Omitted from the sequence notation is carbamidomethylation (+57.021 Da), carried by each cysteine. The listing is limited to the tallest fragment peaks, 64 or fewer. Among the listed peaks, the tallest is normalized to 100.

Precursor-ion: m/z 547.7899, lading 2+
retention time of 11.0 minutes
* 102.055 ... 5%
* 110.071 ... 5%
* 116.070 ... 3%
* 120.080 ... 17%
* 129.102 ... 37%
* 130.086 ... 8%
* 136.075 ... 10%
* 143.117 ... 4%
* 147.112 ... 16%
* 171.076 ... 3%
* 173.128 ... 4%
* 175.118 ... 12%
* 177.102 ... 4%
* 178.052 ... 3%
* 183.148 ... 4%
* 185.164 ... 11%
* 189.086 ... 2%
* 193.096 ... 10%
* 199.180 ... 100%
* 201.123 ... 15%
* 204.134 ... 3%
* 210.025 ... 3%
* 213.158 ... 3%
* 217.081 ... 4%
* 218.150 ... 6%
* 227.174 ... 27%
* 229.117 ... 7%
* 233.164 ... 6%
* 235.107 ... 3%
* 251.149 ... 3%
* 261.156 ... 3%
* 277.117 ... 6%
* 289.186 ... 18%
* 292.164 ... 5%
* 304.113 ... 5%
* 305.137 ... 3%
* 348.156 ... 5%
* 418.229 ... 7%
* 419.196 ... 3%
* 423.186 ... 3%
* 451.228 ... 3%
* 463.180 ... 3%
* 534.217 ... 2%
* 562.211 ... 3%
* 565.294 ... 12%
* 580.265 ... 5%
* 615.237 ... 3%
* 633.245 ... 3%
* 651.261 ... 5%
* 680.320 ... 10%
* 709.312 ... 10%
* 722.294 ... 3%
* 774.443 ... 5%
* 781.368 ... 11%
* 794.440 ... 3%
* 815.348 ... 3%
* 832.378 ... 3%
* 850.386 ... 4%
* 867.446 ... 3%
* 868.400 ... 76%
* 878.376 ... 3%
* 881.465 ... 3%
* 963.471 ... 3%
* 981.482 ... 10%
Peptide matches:
- LLSTDFEAAK 99%
Modified residues: none
Formula: C49H79N11O17
Calculated monoisotopic mass: 1093.5655 Da
Precursor mass error: -0.3 ppm
Share of listed intensity explained: 70%
Backbone bonds with an ion: 9 of 9
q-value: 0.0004
Protein: AP-1 complex subunit beta (ap1b1, Q54X82)
Organism: Dictyostelium discoideum
Precursor neutral mass: 1093.565 Da
Residues the ladder does not order: none
Fragment ions: {"E immonium": 102.055, "F immonium": 120.080, "y1-H2O": 129.102, "y1-NH3": 130.086, "y1": 147.112, "int. ST-H2O": 171.076, "int. ST": 189.086, "a2": 199.180, "y2-NH3": 201.123, "int. TD": 217.081, "y2": 218.150, "b2": 227.174, "int. FE": 277.117, "y3": 289.186, "int. STD": 304.113, "int. FEA": 348.156, "y4": 418.229, "int. DFEA": 463.180, "y5": 565.294, "y6": 680.320, "y7": 781.368, "y8-H2O": 850.386, "y8": 868.400, "y9-H2O": 963.471, "y9": 981.482}

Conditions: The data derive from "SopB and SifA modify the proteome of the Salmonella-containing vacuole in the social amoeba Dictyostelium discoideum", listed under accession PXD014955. Organisms in this study: Dictyostelium discoideum and Salmonella enterica subsp. enterica serovar Typhimurium str. 14028S. Conditions of this sample: fraction: gel slice 3. Proteolysis: trypsin. Setup: Q Exactive, HCD.